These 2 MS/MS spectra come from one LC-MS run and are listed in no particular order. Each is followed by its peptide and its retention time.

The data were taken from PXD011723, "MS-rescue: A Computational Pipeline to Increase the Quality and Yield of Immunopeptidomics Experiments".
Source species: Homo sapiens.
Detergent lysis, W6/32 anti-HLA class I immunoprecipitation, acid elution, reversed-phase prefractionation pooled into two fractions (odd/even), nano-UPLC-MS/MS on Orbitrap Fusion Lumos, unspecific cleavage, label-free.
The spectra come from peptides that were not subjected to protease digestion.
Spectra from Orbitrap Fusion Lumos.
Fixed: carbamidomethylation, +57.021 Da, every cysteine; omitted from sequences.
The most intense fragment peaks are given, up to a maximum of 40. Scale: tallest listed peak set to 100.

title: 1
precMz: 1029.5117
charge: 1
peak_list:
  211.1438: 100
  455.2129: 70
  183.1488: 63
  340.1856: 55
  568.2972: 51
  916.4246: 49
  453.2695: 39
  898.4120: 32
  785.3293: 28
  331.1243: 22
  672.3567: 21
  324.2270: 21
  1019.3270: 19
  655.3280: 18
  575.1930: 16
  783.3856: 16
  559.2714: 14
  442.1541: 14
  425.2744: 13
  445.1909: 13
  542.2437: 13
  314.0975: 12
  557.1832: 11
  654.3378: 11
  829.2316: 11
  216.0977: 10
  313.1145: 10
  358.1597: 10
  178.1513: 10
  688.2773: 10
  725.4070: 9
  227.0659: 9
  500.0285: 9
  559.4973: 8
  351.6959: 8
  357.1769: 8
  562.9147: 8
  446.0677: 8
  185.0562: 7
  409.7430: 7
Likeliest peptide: LPIEDSQDL
Match confidence: 99%
Matched peaks:
| m/z | ion |
|---|---|
| 183.15 | a2 |
| 211.14 | b2 |
| 216.10 | internal-SQ |
| 313.11 | internal-DSQ-H2O |
| 324.23 | b3 |
| 331.12 | internal-DSQ |
| 340.19 | internal-PIE |
| 357.18 | y3-H2O |
| 358.16 | internal-IED |
| 425.27 | a4 |
| 445.19 | y4-NH3 |
| 453.27 | b4 |
| 455.21 | internal-PIED |
| 542.24 | internal-PIEDS |
| 568.30 | b5 |
| 655.33 | b6 |
| 688.28 | y6-H2O |
| 783.39 | b7 |
| 898.41 | b8 |
| 916.42 | y8 |
Elution time: 68.1 minutes

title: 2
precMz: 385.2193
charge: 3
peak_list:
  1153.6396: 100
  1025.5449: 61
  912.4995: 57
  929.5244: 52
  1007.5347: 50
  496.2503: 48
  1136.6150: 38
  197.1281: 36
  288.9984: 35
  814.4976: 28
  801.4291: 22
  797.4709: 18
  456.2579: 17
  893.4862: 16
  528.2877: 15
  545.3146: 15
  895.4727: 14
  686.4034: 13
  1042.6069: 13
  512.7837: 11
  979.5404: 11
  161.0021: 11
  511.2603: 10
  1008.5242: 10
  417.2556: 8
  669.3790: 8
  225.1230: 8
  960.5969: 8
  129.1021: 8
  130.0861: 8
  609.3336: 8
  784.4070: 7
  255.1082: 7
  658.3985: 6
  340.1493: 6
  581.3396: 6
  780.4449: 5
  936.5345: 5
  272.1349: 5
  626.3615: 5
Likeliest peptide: [Gln->pyro-Glu]-QLDRIQRNK
Match confidence: 99%
Matched peaks:
| m/z | ion |
|---|---|
| 129.10 | y1-H2O |
| 130.09 | y1-NH3 |
| 197.13 | a2 |
| 225.12 | b2 |
| 272.13 | internal-DR |
| 340.15 | b3 |
| 417.26 | y3 |
| 456.26 | y7-H2O^2+ |
| 496.25 | b4 |
| 528.29 | y4-NH3 |
| 545.31 | y4 |
| 581.34 | a5 |
| 609.33 | b5 |
| 658.40 | y5 |
| 797.47 | y6-NH3 |
| 814.50 | y6 |
| 893.49 | b7 |
| 912.50 | y7-NH3 |
| 929.52 | y7 |
| 979.54 | a8 |
| 1007.53 | b8 |
| 1042.61 | y8 |
| 1153.64 | parent |
Elution time: 33.7 minutes